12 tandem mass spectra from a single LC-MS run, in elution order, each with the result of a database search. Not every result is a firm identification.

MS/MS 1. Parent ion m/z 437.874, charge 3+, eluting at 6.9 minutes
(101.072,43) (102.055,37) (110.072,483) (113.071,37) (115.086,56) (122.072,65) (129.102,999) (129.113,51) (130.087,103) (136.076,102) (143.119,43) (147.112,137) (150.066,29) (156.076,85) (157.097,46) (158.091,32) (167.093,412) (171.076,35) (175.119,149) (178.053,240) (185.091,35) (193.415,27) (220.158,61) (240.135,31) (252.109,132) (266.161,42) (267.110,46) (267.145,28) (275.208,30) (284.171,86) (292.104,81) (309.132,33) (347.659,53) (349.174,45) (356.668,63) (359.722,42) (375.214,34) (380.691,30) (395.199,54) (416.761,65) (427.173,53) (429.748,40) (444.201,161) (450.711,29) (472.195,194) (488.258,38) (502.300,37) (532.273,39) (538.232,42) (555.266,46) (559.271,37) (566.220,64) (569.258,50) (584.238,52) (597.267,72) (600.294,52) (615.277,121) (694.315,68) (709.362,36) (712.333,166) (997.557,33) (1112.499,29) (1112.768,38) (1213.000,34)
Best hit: (+57.02)-HGGYKPSDEHK (70%) / H(+57.02)GGYKPSDEHK (20%)
Positional isomers that this scan does not fully resolve.
Ion assignments for the first candidate:
- 102.055: Imm-E
- 110.072: Imm-H
- 129.102: y1-H2O
- 130.087: y1-NH3
- 136.076: Imm-Y
- 147.112: y1
- 157.097: internal PS-CO
- 167.093: a1
- 185.091: internal PS
- 252.109: b2
- 266.161: y2-H2O
- 267.110: internal EH
- 267.145: y2-NH3
- 284.171: y2
- 309.132: b3
- 347.659: y6-H2O++
- 349.174: b6++
- 356.668: y6++
- 395.199: y3-H2O
- 444.201: a4
- 472.195: b4
- 559.271: y10++
- 566.220: internal PSDEH
- 597.267: y5-H2O
- 600.294: b5
- 615.277: y5
- 694.315: y6-H2O
- 712.333: y6

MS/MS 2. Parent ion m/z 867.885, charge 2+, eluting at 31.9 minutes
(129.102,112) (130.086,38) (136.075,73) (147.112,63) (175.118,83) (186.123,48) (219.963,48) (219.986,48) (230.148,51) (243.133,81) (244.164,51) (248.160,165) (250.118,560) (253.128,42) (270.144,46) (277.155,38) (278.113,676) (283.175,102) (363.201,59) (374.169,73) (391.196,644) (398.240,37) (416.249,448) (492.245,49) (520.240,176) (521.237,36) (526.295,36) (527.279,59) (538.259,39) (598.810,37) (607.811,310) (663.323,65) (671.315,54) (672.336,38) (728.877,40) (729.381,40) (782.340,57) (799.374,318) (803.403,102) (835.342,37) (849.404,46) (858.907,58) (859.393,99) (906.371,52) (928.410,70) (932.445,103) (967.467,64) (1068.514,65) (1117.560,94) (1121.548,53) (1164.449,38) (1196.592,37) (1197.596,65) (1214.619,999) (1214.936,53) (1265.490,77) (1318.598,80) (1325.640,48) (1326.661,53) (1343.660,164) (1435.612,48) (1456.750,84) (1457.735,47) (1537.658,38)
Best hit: TPTGLTEEAAC(+57.02)DEGQR (55%) / none of these (45%)
Ion assignments:
- 175.118: y1
- 835.342: y7
- 906.371: y8
- 1164.449: y10
- 1265.490: y11
- 1435.612: y13

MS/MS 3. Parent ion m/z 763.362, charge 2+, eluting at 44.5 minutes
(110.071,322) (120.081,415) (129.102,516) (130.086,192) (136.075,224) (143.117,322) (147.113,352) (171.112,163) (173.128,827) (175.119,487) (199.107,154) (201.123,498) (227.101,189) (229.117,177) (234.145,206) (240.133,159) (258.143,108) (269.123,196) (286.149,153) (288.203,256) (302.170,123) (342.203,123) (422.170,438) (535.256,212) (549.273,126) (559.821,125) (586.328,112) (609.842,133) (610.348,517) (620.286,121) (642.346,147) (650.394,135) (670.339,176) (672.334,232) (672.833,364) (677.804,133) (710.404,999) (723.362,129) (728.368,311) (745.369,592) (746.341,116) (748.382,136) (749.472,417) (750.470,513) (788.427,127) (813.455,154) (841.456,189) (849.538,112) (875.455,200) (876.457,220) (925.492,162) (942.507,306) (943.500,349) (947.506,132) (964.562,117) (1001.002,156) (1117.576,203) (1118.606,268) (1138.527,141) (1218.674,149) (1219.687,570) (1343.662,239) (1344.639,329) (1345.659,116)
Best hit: GLSEDFQKAEDASK selected as M+1 (90%)
PTMs: none | Explained intensity: 18% | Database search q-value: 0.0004
Ion assignments:
- 120.081: Imm-F
- 129.102: y1-H2O
- 130.086: y1-NH3
- 143.117: a2
- 147.113: y1
- 171.112: b2
- 234.145: y2
- 240.133: b3-H2O
- 258.143: b3
- 620.286: y6
- 677.804: y12++
- 748.382: y7
- 1138.527: y10

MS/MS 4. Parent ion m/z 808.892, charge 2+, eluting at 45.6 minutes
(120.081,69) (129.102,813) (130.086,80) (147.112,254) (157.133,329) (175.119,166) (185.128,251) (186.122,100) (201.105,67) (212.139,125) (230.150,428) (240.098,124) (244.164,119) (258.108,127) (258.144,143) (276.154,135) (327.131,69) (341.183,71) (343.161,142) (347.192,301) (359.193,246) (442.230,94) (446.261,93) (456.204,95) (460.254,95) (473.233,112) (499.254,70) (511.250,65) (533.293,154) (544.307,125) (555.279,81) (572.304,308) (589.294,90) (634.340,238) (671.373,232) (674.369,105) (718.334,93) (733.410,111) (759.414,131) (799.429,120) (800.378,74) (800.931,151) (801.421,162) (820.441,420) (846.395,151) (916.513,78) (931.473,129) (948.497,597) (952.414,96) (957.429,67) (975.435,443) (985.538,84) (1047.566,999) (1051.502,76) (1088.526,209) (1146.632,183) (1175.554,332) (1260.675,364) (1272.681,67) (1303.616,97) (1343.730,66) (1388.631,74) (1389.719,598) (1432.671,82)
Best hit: AIEQSIEQEEGLN(+0.98)R (98%)
PTMs: deamidation on N13 | Explained intensity: 22%
Ion assignments:
- 157.133: a2
- 175.119: y1
- 185.128: b2
- 442.230: b4
- 460.254: y4
- 511.250: b5-H2O
- 589.294: y5
- 718.334: y6
- 800.378: precursor-NH3++
- 846.395: y7
- 957.429: y8-H2O
- 975.435: y8
- 1088.526: y9
- 1175.554: y10
- 1303.616: y11
- 1432.671: y12

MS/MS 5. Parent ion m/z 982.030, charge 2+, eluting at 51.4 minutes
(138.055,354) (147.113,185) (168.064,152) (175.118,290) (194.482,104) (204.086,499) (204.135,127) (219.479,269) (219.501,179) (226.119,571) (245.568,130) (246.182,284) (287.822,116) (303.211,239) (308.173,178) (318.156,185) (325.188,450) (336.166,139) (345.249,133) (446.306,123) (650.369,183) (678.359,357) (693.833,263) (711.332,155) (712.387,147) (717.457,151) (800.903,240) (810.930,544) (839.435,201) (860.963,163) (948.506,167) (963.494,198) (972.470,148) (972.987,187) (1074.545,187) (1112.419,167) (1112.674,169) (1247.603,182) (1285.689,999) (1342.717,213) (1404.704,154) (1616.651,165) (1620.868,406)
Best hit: (+57.02)-VSVPTHPEAVGDASLTVVK (40%) / none of these (60%)
Ion assignments:
- 147.113: y1
- 226.119: b2-H2O
- 246.182: y2
- 318.156: internal PTH-H2O
- 325.188: b3-H2O
- 336.166: internal PTH
- 345.249: y3
- 446.306: y4
- 678.359: b6
- 693.833: b14-H2O++
- 717.457: y7
- 800.903: b16-H2O++
- 810.930: y16++
- 1074.545: b10
- 1285.689: y13
- 1620.868: y16

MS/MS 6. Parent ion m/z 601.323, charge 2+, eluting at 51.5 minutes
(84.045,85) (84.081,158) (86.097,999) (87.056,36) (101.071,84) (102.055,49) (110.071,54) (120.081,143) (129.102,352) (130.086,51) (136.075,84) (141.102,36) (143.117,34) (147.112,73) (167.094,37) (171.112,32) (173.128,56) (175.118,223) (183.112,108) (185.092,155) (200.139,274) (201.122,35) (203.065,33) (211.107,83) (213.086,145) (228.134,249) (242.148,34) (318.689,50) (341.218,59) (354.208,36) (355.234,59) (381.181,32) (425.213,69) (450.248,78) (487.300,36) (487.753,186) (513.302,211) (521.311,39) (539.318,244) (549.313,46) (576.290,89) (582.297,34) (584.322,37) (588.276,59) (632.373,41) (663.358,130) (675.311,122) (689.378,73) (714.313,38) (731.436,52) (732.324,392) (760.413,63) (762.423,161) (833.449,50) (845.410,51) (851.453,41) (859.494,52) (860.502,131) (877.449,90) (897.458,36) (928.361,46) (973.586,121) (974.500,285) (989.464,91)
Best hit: LNPDVNVFQR (99%)
PTMs: none | Explained intensity: 48% | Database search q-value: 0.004 | Termini: one end was not made by the enzyme
Ion assignments:
- 84.045: Imm-Q-NH3
- 86.097: Imm-L/I
- 87.056: Imm-N
- 101.071: Imm-Q
- 120.081: Imm-F
- 175.118: y1
- 185.092: internal PD-CO
- 200.139: a2
- 211.107: b2-NH3
- 213.086: internal PD
- 228.134: b2
- 450.248: y3
- 487.753: y8++
- 549.313: y4
- 663.358: y5
- 762.423: y6
- 877.449: y7
- 974.500: y8

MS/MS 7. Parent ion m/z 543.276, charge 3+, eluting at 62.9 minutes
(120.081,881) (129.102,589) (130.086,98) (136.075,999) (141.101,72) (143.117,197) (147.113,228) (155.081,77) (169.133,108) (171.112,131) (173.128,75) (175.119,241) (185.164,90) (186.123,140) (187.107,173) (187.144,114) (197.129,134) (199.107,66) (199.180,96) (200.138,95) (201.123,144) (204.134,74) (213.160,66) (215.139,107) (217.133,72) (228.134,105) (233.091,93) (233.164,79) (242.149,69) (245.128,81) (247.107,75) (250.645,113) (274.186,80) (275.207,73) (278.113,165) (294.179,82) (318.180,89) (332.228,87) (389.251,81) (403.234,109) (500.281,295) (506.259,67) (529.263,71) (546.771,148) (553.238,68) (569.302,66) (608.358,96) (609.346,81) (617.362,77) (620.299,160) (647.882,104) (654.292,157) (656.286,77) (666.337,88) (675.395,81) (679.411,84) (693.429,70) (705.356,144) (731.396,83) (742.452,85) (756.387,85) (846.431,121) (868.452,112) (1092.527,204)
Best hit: (+57.02)-IGLFYMDNDLITR (60%) / IGLFYM(+57.02)DNDLITR (10%) / none of these (30%)
Positional isomers that this scan does not fully resolve.
Ion assignments for the first candidate:
- 120.081: Imm-F
- 136.075: Imm-Y
- 143.117: a1
- 171.112: b1
- 175.119: y1
- 186.123: y3-H2O++
- 200.138: a2
- 228.134: b2
- 318.180: internal GLF
- 389.251: y3
- 617.362: y5
- 846.431: y7

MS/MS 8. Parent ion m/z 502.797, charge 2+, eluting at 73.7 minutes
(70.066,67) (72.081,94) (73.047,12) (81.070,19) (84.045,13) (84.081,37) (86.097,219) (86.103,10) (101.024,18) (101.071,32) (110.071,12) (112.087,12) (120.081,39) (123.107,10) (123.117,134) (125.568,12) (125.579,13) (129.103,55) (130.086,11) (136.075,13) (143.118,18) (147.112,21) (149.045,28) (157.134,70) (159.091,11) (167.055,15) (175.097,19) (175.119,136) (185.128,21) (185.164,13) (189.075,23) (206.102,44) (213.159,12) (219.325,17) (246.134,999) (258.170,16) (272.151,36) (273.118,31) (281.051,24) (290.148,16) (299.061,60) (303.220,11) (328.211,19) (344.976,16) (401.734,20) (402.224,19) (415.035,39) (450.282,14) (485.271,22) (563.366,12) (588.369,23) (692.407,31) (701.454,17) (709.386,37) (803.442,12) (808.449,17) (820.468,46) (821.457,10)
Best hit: AIQELFKR (95%)
PTMs: none | Explained intensity: 26% | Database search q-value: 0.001 | Termini: one end was not made by the enzyme
Ion assignments:
- 84.045: Imm-E-H2O
- 84.081: Imm-K-NH3
- 86.097: Imm-L/I
- 101.071: Imm-Q
- 112.087: Imm-R-NH3
- 120.081: Imm-F
- 157.134: a2
- 175.119: y1
- 185.128: b2
- 401.734: y6-H2O++
- 402.224: y6-NH3++
- 450.282: y3
- 563.366: y4
- 692.407: y5
- 803.442: y6-NH3
- 820.468: y6

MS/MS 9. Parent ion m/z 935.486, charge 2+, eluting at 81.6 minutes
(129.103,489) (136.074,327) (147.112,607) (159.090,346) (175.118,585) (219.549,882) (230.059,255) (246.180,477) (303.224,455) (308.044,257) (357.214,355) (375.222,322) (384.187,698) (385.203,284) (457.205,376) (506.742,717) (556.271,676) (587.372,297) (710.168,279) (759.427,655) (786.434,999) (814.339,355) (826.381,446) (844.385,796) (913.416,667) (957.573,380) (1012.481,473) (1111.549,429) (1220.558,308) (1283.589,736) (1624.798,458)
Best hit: M(+15.99)QINAE(-18.01)EVVVGDLVEVK (40%) / M(+15.99)QINAEE(-18.01)VVVGDLVEVK (40%) / none of these (20%)
Positional isomers that this scan does not fully resolve.
Ion assignments for the first candidate:
- 129.103: y1-H2O
- 147.112: y1
- 246.180: y2
- 357.214: y3-H2O
- 375.222: y3
- 587.372: y5
- 759.427: y7
- 814.339: b7
- 913.416: b8
- 957.573: y9
- 1012.481: b9
- 1111.549: b10
- 1283.589: b12
- 1624.798: b15

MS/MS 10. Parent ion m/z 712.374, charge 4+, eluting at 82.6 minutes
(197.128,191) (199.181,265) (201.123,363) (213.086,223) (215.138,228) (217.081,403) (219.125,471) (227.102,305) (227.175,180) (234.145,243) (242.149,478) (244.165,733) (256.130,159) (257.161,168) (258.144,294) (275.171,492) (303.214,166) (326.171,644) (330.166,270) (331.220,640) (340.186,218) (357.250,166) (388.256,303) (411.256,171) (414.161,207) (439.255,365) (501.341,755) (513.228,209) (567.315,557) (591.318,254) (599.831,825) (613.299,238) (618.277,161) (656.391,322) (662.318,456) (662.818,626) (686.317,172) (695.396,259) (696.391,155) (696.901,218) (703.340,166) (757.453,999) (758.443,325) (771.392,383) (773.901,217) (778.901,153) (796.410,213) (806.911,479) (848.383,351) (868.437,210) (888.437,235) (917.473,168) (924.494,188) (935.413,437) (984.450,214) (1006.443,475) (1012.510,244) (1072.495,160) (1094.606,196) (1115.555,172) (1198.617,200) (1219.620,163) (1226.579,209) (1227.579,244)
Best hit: IQFH(+57.02)NVKPEYLDAYNSLTEAVLPK (35%) / none of these (65%)
Ion assignments:
- 242.149: b2
- 244.165: y2
- 357.250: y3
- 618.277: internal PEYLD
- 656.391: y6
- 757.453: y7
- 771.392: b12++
- 796.410: b6
- 806.911: b13++
- 868.437: b22+++
- 888.437: b14++
- 924.494: b7

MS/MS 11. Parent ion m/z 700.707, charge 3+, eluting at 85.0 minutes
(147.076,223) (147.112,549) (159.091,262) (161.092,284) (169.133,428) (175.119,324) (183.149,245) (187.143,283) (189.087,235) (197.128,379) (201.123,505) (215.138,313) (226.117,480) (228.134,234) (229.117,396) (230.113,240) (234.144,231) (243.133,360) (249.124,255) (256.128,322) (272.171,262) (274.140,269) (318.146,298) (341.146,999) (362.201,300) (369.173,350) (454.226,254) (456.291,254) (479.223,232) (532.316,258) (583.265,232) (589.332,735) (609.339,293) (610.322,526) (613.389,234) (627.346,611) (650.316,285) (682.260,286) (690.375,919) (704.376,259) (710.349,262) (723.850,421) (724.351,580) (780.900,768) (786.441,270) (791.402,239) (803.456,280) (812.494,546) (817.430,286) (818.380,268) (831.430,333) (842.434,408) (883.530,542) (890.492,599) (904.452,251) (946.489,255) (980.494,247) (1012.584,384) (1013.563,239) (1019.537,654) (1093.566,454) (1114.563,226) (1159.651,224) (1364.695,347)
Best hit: QLNSALPQDIESLTGGLAGSK selected as M+1 (99%)
PTMs: none | Explained intensity: 34% | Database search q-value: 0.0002
Ion assignments:
- 147.112: y1
- 228.134: internal GGL
- 234.144: y2
- 274.140: y3-NH3
- 341.146: internal PQD
- 362.201: y4
- 454.226: internal LPQD
- 532.316: y6
- 589.332: y7
- 609.339: b6-H2O
- 610.322: b6-NH3
- 627.346: b6
- 690.375: y8
- 786.441: y9-NH3
- 803.456: y9
- 890.492: y10
- 1019.537: y11

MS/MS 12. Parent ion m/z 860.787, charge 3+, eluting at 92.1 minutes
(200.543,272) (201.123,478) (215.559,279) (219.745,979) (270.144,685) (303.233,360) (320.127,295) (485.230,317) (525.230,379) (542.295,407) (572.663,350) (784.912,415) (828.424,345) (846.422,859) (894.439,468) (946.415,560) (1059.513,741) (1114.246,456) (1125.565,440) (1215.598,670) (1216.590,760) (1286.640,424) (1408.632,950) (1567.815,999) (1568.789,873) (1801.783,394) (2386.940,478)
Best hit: LSSLQDVQAAPALAGVLW(+31.99)DHLSEK (35%) / none of these (65%)
Ion assignments:
- 201.123: b2
- 270.144: b3-H2O
- 946.415: y7
- 1059.513: y8
- 1215.598: y10
- 1286.640: y11
- 1567.815: y14

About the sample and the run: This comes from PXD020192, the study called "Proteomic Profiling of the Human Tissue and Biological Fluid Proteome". The sample is from Homo sapiens. Sample conditions: material: frontal cortex; clinical group: normal. The digestion used trypsin. Acquired on Q Exactive HF with HCD.